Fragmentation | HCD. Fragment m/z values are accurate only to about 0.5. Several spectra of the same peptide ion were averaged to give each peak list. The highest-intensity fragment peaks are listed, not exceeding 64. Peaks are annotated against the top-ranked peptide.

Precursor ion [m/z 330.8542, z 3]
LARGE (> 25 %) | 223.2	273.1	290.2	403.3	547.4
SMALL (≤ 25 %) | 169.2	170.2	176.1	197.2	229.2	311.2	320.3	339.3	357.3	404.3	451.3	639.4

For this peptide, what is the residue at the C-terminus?
Arginine, symbol R.

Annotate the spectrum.
290.2 y2 +DR, 403.3 y3 +I, 639.4 y5 +VH, 320.3 y5 2+, 451.3 b4, 197.2 b5 3+ +H, 223.2 a2, 273.1 b7 3+ or y2-NH3, 404.3 y3 13C

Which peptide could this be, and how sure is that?
HLTVHIDR
Confidence: fairly confident
Not ruled out: none in contention

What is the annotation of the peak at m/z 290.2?
m/z 290.2 = y2; the last 2 residues (DR), charge 1+.

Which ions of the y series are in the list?
y2, y3 and y5.

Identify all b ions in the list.
b4 and b5.